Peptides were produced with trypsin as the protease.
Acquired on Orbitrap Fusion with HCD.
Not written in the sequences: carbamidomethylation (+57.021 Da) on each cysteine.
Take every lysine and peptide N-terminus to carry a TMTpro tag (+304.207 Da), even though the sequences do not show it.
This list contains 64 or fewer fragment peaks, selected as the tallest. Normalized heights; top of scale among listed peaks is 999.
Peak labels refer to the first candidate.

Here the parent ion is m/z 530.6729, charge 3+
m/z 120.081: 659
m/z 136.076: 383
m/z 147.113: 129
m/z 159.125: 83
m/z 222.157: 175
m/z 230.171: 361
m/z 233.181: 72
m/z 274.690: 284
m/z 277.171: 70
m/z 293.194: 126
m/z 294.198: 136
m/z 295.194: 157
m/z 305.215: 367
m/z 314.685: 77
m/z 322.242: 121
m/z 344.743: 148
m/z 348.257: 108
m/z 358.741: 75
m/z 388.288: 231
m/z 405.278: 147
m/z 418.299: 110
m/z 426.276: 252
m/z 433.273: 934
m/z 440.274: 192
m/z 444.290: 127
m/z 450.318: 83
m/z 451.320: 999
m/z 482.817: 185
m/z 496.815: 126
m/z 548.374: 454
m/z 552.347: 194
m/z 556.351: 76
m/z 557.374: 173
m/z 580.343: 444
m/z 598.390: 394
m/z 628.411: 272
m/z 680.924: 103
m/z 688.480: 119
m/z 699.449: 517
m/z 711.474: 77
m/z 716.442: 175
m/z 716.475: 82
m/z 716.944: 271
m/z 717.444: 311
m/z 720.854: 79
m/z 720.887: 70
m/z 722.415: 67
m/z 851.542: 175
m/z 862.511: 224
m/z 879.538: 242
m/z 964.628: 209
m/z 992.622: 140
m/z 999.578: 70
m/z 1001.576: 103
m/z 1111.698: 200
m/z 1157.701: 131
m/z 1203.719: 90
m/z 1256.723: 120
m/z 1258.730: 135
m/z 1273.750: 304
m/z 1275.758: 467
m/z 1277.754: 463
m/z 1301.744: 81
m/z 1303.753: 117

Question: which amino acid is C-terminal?
Lysine, written K.

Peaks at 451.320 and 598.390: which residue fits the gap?
The gap comes to 147.070. The residue that fits is phenylalanine (F), residue mass 147.068.

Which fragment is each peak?
451.32 y1 +K | 598.39 y2 +F | 711.47 y3 +L | 716.48 b4 | 358.74 b4^2+ | 879.54 b5 +Y | 440.27 b5^2+ | 992.62 b6 +L | 496.82 b6^2+ | 999.58 y6-NH3 | 557.37 b2-NH3 | 628.41 b3-NH3 | 699.45 b4-NH3 | 862.51 b5-NH3 | 688.48 a4 | 851.54 a5 | 964.63 a6 | 120.08 immonium F | 136.08 immonium Y | 305.22 tag ion

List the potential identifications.
RIAAYLFK
Match confidence: 0.99